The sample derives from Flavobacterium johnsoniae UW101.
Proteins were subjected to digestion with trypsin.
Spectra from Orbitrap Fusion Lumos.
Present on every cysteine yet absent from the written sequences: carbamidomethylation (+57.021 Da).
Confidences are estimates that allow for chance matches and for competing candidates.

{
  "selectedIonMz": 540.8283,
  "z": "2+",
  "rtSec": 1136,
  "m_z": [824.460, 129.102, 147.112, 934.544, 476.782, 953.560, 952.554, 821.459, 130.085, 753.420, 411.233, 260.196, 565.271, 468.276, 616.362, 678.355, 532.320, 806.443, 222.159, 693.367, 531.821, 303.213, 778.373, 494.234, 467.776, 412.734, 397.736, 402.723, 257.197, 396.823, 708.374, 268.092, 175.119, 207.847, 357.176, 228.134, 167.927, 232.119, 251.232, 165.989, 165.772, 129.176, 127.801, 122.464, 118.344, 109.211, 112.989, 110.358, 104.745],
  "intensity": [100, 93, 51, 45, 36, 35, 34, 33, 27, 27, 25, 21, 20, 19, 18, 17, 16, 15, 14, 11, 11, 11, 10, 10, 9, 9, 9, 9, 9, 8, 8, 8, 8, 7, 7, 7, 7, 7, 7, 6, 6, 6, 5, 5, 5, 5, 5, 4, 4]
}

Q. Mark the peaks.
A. 147.112 (y1), 260.196 (y2), 616.362 (y5), 753.420 (y6), 824.460 (y7), 412.734 (y7²⁺), 952.554 (y8), 476.782 (y8²⁺), 257.197 (b2), 708.374 (b6), 821.459 (b7), 411.233 (b7²⁺), 934.544 (b8), 467.776 (b8²⁺), 129.102 (y1-H2O), 130.085 (y1-NH3), 806.443 (y7-H2O), 402.723 (b7-NH3²⁺), 531.821 (p-H2O²⁺), 532.320 (p-NH3²⁺), 228.134 (internal NL), 357.176 (internal ENL), 494.234 (internal HENL), 953.560 (y8+i)

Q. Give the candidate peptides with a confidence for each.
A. KKAHENLLK (0.99)